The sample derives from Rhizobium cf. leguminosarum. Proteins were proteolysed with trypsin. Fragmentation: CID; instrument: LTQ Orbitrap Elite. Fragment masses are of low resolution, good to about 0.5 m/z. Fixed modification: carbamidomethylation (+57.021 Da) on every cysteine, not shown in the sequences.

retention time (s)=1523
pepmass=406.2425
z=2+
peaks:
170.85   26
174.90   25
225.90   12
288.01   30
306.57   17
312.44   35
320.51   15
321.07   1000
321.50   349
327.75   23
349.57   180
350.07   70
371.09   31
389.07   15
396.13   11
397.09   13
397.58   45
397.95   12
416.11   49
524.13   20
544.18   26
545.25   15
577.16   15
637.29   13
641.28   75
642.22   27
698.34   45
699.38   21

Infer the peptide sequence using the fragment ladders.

The neutral mass calculated from the precursor m/z 406.2425 and charge 2+ is 810.470 Da.

The y series is read from the C-terminus and starts from water plus a proton (19.018):
y1 174.90: +155.88 = R
y2 288.01: +113.11 = L/I
y3 416.11: +128.10 = K/Q
y4 544.18: +128.07 = K/Q
y5 641.28: +97.10 = P
y6 698.34: +57.06 = G
The gap from the last y ion to the whole peptide (MH+) is 113.14, which corresponds to L/I

b fragments, read from the N-terminus, starting with one proton (1.007):
b2 170.85: +169.84 = a gap consistent with A + V, or G + L/I
b4 396.13: +225.28 = a gap consistent with K/Q + P
Mass difference, last b ion to MH+ minus H2O: 397.34 = an unassigned stretch

The match is LGPQQLR (calculated mass 810.471 Da). Note that the steps do not separate L from I or K from Q.

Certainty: high, 99%
Peaks accounted for:
ion	m/z
b2	170.85
y1	174.90
y2	288.01
y5++	321.07
y6++	349.57
b4	396.13
y3	416.11
y4	544.18
y5	641.28
y5 iso1	642.22
y6	698.34
y6 iso1	699.38